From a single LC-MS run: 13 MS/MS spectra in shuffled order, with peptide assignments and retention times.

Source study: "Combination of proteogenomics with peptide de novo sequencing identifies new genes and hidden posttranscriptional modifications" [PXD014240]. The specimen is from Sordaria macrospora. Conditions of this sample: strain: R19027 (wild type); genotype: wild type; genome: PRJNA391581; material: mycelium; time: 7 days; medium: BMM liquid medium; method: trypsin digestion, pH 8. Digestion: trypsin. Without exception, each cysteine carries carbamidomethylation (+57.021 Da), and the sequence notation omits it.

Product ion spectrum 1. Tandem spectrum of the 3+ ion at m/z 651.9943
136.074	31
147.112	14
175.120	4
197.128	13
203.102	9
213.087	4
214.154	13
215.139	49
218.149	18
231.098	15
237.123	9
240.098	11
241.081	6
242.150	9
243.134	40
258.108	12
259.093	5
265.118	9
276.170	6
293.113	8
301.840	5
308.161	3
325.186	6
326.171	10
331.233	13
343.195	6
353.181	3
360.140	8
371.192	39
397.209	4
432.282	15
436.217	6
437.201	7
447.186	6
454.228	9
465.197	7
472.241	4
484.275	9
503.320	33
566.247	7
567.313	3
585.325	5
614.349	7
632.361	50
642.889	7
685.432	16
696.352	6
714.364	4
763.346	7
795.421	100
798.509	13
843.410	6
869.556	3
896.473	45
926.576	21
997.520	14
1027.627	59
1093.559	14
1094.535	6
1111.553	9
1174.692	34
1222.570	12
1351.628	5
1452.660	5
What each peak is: 136.074 is immonium Y, 147.112 is y1, 203.102 is TT internal, 213.087 is TE-H2O internal, 214.154 is QL-CO internal, 215.139 is a2, 218.149 is y2, 231.098 is TE internal, 237.123 is TY-CO internal, 240.098 is EQ-H2O internal, 241.081 is EE-H2O internal, 242.150 is QL internal, 243.134 is b2, 258.108 is EQ internal, 259.093 is EE internal, 265.118 is TY internal, 293.113 is YE internal, 331.233 is y3, 343.195 is a3, 353.181 is b3-H2O, 360.140 is TEE internal, 371.192 is b3, 432.282 is y4, 465.197 is TYEA internal, 472.241 is EQLT internal, 484.275 is b4, 503.320 is y5, 567.313 is b5-H2O, 585.325 is b5, 614.349 is y6-H2O, 632.361 is y6, 696.352 is b6-H2O, 714.364 is b6, 795.421 is y7, 843.410 is b7, 896.473 is y8, 997.520 is y9, 1093.559 is y10-H2O, 1094.535 is y10-NH3, 1111.553 is y10, 1351.628 is y12-H2O
Call: IEQLTEENTTYEATLAK
Match confidence: 0.99
Retention time: 46.0 min

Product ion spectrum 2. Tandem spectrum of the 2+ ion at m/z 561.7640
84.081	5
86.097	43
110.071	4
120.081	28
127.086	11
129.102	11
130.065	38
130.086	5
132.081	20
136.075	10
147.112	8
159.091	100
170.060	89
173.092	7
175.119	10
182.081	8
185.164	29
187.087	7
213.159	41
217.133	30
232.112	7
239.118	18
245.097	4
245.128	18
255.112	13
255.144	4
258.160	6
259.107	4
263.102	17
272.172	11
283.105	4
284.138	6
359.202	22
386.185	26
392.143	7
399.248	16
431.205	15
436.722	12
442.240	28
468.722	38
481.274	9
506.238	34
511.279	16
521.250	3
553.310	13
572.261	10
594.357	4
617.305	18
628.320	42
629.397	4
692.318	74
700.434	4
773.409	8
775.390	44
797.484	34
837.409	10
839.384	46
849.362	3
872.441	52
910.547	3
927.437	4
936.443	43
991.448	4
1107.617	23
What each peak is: 120.081 is immonium F, 159.091 is immonium W, 175.119 is y1, 255.144 is y2-NH3, 272.172 is y2, 284.138 is b2, 359.202 is y3, 431.205 is b3, 436.722 is y7-CH4SO++, 442.240 is y4-CH4SO, 468.722 is y7++, 506.238 is y4, 628.320 is y5-CH4SO, 692.318 is y5, 775.390 is y6-CH4SO, 839.384 is y6, 872.441 is y7-CH4SO, 936.443 is y7
Call: WPFWM[Oxidation]SPR
Match confidence: 0.99
Retention time: 66.7 min

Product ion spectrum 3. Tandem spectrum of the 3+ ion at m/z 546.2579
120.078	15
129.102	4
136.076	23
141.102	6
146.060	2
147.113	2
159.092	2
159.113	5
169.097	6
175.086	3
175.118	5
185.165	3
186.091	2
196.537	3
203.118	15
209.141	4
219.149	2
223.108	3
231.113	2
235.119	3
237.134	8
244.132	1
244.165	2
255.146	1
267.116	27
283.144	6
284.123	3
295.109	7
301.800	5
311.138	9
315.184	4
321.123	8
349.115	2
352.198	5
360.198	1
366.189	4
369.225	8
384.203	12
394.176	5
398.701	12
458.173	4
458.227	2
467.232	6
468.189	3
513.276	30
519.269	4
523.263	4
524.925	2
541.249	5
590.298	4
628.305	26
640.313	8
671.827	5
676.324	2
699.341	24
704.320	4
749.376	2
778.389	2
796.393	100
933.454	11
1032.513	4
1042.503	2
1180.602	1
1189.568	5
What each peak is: 136.076 is immonium Y, 141.102 is PA-CO internal, 169.097 is PA internal, 175.118 is y1, 209.141 is VH-CO internal, 231.113 is b2-CH4SO, 235.119 is HP internal, 237.134 is VH internal, 255.146 is y2-NH3, 267.116 is a2, 283.144 is FY-CO internal, 284.123 is PAD internal, 295.109 is b2, 311.138 is FY internal, 352.198 is y3-NH3, 369.225 is y3, 384.203 is FVH internal, 394.176 is b3-CH4SO, 398.701 is y8++, 458.173 is b3, 458.227 is y9-H2O++, 467.232 is y9++, 513.276 is y5, 524.925 is prec-CH4SO+++, 590.298 is y11++, 628.305 is y6, 640.313 is b5-CH4SO, 671.827 is y12++, 699.341 is y7, 704.320 is b5, 778.389 is y8-H2O, 796.393 is y8, 933.454 is y9, 1032.513 is y10
Call: M[Oxidation]FYFVHPADGSPPR
Match confidence: 0.99
Retention time: 43.1 min

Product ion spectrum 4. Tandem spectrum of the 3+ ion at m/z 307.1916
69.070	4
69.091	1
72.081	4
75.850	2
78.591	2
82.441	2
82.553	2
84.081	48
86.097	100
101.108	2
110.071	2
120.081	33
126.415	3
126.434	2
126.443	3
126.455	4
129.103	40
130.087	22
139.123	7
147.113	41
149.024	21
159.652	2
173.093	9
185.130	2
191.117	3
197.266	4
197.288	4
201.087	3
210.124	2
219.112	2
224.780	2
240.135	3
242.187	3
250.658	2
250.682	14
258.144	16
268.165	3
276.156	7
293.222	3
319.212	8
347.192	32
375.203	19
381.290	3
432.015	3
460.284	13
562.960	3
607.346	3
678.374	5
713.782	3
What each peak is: 84.081 is immonium K-NH3, 86.097 is immonium L/I, 101.108 is immonium K, 120.081 is immonium F, 129.103 is y1-H2O, 130.087 is y1-NH3, 147.113 is y1, 173.093 is AE-CO internal, 185.130 is LA internal, 191.117 is AF-CO internal, 201.087 is AE internal, 219.112 is AF internal, 242.187 is b2, 258.144 is y2-H2O, 276.156 is y2, 347.192 is y3, 460.284 is b4, 607.346 is y5, 678.374 is y6
Call: IKAFLAEK
Match confidence: 0.99
Retention time: 17.0 min

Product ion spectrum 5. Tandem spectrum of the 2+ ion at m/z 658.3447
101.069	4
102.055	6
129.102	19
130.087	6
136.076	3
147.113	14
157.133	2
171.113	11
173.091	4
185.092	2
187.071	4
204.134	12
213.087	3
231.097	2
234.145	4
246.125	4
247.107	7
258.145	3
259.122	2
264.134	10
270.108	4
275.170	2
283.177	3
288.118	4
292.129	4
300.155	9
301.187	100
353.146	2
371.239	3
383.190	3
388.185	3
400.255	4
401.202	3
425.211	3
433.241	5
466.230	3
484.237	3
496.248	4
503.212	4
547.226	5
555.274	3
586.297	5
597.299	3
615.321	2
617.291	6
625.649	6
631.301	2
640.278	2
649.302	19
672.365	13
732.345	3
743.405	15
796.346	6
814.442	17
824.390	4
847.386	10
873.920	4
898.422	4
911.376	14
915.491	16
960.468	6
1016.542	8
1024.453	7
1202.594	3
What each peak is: 102.055 is immonium E, 129.102 is y1-H2O, 130.087 is y1-NH3, 147.113 is y1, 171.113 is b2, 173.091 is TA internal, 187.071 is GE internal, 204.134 is y2, 213.087 is ET-H2O internal, 231.097 is ET internal, 270.108 is GET-H2O internal, 283.177 is y3-H2O, 288.118 is GET internal, 300.155 is b3, 301.187 is y3, 383.190 is b4-H2O, 400.255 is y4, 401.202 is b4, 484.237 is b5-H2O, 555.274 is b6-H2O, 672.365 is y7, 743.405 is y8, 814.442 is y9, 898.422 is b10-H2O, 915.491 is y10, 1016.542 is y11, 1202.594 is y13
Call: LGETTAAGNTVPGK
Match confidence: 0.99
Retention time: 18.1 min

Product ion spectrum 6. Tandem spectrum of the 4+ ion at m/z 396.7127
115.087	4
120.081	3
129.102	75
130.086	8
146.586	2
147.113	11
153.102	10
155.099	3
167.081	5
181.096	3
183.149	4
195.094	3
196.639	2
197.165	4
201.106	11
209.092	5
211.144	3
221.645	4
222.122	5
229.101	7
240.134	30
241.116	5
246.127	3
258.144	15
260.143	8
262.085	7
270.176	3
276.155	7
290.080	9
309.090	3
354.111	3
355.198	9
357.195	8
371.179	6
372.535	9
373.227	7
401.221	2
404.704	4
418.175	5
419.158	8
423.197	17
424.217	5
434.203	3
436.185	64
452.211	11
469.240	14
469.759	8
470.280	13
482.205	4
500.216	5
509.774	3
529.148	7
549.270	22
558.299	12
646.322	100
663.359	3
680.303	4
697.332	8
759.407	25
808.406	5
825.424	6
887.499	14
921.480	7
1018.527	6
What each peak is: 129.102 is y1-H2O, 130.086 is y1-NH3, 147.113 is y1, 183.149 is IP-CO internal, 201.106 is PM-CO internal, 211.144 is IP internal, 229.101 is PM internal, 240.134 is b2-H2O, 241.116 is b2-NH3, 258.144 is b2, 260.143 is MK internal, 262.085 is CE-CO internal, 276.155 is y2, 290.080 is CE internal, 355.198 is b3, 357.195 is PMK internal, 372.535 is y9+++, 373.227 is MKI internal, 404.704 is b7-NH3++, 418.175 is y3-H2O, 419.158 is y3-NH3, 436.185 is y3, 452.211 is b4-NH3, 469.240 is b4, 469.759 is b8++, 470.280 is PMKI internal, 500.216 is PLCE internal, 509.774 is y8++, 549.270 is y4, 558.299 is y9++, 646.322 is y5, 680.303 is b6-NH3, 697.332 is b6, 759.407 is y6, 808.406 is b7-NH3, 825.424 is b7, 887.499 is y7, 921.480 is b8-NH3
Call: KEPNPMKIPLCEK
Match confidence: 0.99
Retention time: 26.3 min

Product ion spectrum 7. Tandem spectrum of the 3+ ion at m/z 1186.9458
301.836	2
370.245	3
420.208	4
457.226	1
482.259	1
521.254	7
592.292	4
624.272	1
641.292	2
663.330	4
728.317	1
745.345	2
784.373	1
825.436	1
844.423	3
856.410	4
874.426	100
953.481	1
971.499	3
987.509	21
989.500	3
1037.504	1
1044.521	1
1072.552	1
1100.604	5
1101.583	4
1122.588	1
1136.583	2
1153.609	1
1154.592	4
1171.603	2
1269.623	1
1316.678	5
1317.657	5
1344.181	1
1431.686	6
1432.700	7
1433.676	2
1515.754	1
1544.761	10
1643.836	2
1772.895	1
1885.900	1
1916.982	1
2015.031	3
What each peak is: 370.245 is b3, 420.208 is y4, 457.226 is DVLE internal, 482.259 is b4-NH3, 521.254 is y5, 592.292 is y6, 663.330 is y7, 825.436 is b7-NH3, 856.410 is y9-H2O, 874.426 is y9, 953.481 is b8-H2O, 971.499 is b8, 987.509 is y10, 1072.552 is b9, 1100.604 is y11, 1153.609 is b10-H2O, 1154.592 is b10-NH3, 1171.603 is b10, 1316.678 is y13, 1431.686 is y14, 1432.700 is y14 iso1, 1544.761 is y15, 1643.836 is y16, 1772.895 is y17, 2015.031 is b17
Call: QKIETELETVCKDVLEVLDESLIPNAATGESK
Match confidence: 0.99
Retention time: 105.5 min

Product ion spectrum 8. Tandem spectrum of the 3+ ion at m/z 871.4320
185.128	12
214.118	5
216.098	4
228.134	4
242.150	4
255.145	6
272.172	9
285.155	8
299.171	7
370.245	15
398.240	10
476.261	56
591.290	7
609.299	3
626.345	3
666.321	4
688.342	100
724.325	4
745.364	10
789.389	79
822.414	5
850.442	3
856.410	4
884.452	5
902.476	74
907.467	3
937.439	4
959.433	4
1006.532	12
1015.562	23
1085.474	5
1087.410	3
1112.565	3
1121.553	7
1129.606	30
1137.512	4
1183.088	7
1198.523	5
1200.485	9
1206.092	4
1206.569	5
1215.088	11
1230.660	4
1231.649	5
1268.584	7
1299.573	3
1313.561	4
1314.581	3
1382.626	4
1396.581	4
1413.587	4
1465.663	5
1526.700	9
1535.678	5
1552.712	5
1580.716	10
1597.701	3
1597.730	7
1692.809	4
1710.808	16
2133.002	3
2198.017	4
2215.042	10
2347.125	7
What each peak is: 185.128 is b2, 214.118 is GGV internal, 216.098 is NT internal, 228.134 is NL internal, 242.150 is b3, 255.145 is y2-NH3, 272.172 is y2, 299.171 is b4, 370.245 is a5, 398.240 is b5, 476.261 is y4, 591.290 is y5, 626.345 is b7, 688.342 is y6, 789.389 is y7, 850.442 is b9, 902.476 is y8, 907.467 is b10, 1006.532 is b11, 1015.562 is y9, 1112.565 is y10-NH3, 1121.553 is b12, 1129.606 is y10, 1230.660 is y11, 1268.584 is b13, 1382.626 is b14, 1465.663 is b15-H2O, 1580.716 is b16-NH3, 1597.730 is b16, 1692.809 is b17-H2O, 1710.808 is b17, 2198.017 is y20-NH3, 2215.042 is y20
Call: ALGGVLDSHGVDM[Oxidation]NTNLLTPDGFPR
Match confidence: 0.99
Retention time: 69.9 min

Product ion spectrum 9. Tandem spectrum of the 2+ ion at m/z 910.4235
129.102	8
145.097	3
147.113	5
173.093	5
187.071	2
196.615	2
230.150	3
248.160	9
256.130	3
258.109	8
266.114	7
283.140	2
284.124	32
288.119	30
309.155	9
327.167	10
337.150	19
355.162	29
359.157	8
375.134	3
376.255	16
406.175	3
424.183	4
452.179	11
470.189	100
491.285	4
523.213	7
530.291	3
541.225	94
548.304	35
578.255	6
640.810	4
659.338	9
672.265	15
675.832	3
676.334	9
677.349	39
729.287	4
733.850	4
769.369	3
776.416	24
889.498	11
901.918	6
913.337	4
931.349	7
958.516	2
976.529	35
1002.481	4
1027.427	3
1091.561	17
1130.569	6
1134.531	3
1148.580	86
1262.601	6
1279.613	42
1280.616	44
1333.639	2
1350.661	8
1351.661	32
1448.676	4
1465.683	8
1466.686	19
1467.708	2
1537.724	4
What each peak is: 129.102 is y1-H2O, 145.097 is AT-CO internal, 147.113 is y1, 173.093 is AT internal, 187.071 is AD internal, 230.150 is y2-H2O, 248.160 is y2, 256.130 is a3, 258.109 is ADA internal, 266.114 is b3-H2O, 284.124 is b3, 288.119 is TAD internal, 327.167 is a4, 337.150 is b4-H2O, 355.162 is b4, 359.157 is ATAD internal, 375.134 is DAMG internal, 376.255 is y3, 452.179 is b5-H2O, 470.189 is b5, 491.285 is y4, 523.213 is b6-H2O, 530.291 is y5-H2O, 541.225 is b6, 548.304 is y5, 659.338 is y6-H2O, 672.265 is b7, 675.832 is y13++, 677.349 is y6, 729.287 is b8, 776.416 is y7, 889.498 is y8, 901.918 is prec-NH3++, 913.337 is b10-H2O, 931.349 is b10, 958.516 is y9-H2O, 976.529 is y9, 1091.561 is y10, 1130.569 is y11-H2O, 1148.580 is y11, 1262.601 is y12-NH3, 1279.613 is y12, 1280.616 is y12 iso1, 1333.639 is y13-NH3, 1350.661 is y13, 1465.683 is y14
Call: [Gln->pyro-Glu]-QATADAMGDSLVEGDKTK
Match confidence: 0.99
Retention time: 43.6 min

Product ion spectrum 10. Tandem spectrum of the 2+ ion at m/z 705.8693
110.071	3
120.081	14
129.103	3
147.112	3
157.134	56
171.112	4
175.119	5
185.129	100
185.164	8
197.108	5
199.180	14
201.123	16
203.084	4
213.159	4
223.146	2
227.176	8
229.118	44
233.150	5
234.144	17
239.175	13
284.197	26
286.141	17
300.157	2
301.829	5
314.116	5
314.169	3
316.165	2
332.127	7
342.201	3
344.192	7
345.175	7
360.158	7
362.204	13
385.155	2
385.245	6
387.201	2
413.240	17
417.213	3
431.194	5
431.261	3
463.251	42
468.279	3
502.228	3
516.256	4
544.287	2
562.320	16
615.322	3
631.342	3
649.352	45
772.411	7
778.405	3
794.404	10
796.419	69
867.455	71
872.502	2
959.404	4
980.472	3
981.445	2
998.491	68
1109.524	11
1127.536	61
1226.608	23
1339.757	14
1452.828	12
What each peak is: 120.081 is immonium F, 129.103 is y1-H2O, 147.112 is y1, 157.134 is a2, 185.129 is b2, 185.164 is LV-CO internal, 201.123 is VT internal, 203.084 is MA internal, 213.159 is LV internal, 229.118 is VE internal, 234.144 is y2, 284.197 is b3, 314.116 is EMA-H2O internal, 332.127 is EMA internal, 342.201 is LVE internal, 344.192 is y3-H2O, 345.175 is y3-NH3, 360.158 is VEM internal, 362.204 is y3, 385.245 is a4, 413.240 is b4, 431.194 is VEMA internal, 463.251 is y4, 562.320 is y5, 615.322 is b6, 631.342 is y6-H2O, 649.352 is y6, 778.405 is y7-H2O, 796.419 is y7, 867.455 is y8, 998.491 is y9, 1109.524 is y10-H2O, 1127.536 is y10, 1226.608 is y11
Call: ALVEMAFSVTQSK
Match confidence: 0.99
Retention time: 60.7 min

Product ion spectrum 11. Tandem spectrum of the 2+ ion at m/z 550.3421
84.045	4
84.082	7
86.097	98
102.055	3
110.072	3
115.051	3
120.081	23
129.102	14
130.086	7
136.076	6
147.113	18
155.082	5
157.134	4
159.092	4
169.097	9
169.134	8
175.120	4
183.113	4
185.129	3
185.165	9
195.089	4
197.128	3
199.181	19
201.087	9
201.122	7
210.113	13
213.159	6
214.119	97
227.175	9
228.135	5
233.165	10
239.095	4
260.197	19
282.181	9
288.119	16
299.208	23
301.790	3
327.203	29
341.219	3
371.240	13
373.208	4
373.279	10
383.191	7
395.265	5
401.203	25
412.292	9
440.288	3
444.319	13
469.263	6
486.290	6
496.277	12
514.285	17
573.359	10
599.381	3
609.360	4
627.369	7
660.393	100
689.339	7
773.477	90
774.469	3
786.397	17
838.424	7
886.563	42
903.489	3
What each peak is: 84.045 is immonium E-H2O, 84.082 is immonium K-NH3, 86.097 is immonium L/I, 102.055 is immonium E, 115.051 is b2, 129.102 is y1-H2O, 130.086 is y1-NH3, 147.113 is y1, 157.134 is AL-CO internal, 183.113 is LS-H2O internal, 185.129 is AL internal, 185.165 is VL-CO internal, 199.181 is LL-CO internal, 201.087 is EA internal, 201.122 is LS internal, 213.159 is VL internal, 214.119 is b3, 227.175 is LL internal, 260.197 is y2, 288.119 is SEA internal, 299.208 is a4, 327.203 is b4, 373.279 is y3, 401.203 is LSEA internal, 412.292 is a5, 440.288 is b5, 444.319 is y4, 573.359 is y5, 660.393 is y6, 773.477 is y7, 886.563 is y8
Call: GGVLLSEALLK
Match confidence: 0.99
Retention time: 62.2 min

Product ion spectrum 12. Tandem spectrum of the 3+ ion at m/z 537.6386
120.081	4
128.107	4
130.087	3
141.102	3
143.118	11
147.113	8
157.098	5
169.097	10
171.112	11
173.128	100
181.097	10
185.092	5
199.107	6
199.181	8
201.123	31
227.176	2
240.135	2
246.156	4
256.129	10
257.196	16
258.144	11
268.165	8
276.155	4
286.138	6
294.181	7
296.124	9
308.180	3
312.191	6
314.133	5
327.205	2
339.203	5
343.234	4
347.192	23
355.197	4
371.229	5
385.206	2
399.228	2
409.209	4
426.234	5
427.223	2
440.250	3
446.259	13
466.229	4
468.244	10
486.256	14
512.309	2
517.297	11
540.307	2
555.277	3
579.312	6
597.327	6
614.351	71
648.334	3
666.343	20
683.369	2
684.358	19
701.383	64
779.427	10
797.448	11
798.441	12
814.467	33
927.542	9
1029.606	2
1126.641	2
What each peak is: 130.087 is y1-NH3, 141.102 is PA-CO internal, 143.118 is GI-CO internal, 147.113 is y1, 157.098 is VG internal, 169.097 is PA internal, 171.112 is GI internal, 173.128 is a2, 181.097 is PT-H2O internal, 185.092 is SP internal, 199.107 is PT internal, 199.181 is LI-CO internal, 201.123 is b2, 227.176 is LI internal, 240.135 is b3-H2O, 256.129 is SPA internal, 258.144 is b3, 268.165 is PAV internal, 276.155 is y2, 286.138 is GID internal, 294.181 is PTL-H2O internal, 296.124 is DPT-H2O internal, 312.191 is PTL internal, 314.133 is DPT internal, 339.203 is PAVA internal, 343.234 is a4, 347.192 is y3, 355.197 is SPAV internal, 371.229 is b4, 385.206 is VGID internal, 399.228 is y8-NH3++, 446.259 is y4, 468.244 is b5-H2O, 486.256 is b5, 512.309 is PTLIS internal, 517.297 is y5, 597.327 is y6-NH3, 614.351 is y6, 666.343 is b7-H2O, 683.369 is y7-H2O, 684.358 is b7, 701.383 is y7, 779.427 is b8-H2O, 797.448 is b8, 814.467 is y8, 927.542 is y9
Call: TVGIDPTLISPAVAEK
Match confidence: 0.99
Retention time: 66.8 min

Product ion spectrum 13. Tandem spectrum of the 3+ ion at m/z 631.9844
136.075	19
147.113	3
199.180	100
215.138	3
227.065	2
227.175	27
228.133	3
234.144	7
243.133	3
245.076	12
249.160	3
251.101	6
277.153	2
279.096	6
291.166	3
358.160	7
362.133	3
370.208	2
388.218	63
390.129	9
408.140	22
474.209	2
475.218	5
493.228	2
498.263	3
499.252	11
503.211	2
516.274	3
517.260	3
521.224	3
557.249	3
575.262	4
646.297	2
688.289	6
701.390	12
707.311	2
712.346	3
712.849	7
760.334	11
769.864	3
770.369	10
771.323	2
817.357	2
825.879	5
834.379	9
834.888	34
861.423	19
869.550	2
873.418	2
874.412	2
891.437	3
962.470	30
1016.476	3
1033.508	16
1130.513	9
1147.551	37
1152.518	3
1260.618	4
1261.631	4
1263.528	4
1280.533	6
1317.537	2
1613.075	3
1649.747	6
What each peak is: 136.075 is immonium Y, 147.113 is y1, 199.180 is a2, 215.138 is IE-CO internal, 227.065 is ED-H2O internal, 227.175 is b2, 228.133 is LN internal, 234.144 is y2, 243.133 is IE internal, 245.076 is ED internal, 249.160 is YL-CO internal, 251.101 is DY-CO internal, 277.153 is YL internal, 279.096 is DY internal, 291.166 is y3, 358.160 is IED internal, 370.208 is y4-H2O, 388.218 is y4, 390.129 is EDY-H2O internal, 408.140 is EDY internal, 474.209 is CGKQ internal, 498.263 is y5-H2O, 499.252 is y5-NH3, 516.274 is y5, 517.260 is y10++, 521.224 is IEDY internal, 701.390 is y7, 712.346 is y13++, 769.864 is y14++, 825.879 is y15-NH3++, 834.379 is y15++, 861.423 is b7, 874.412 is b16++, 962.470 is y9, 1016.476 is b9-NH3, 1033.508 is b9, 1130.513 is y11-NH3, 1147.551 is y11, 1260.618 is y12, 1261.631 is y12 iso1, 1649.747 is y15-H2O
Call: IIEDYLNATCGKQPGSK
Match confidence: 0.99
Retention time: 36.4 min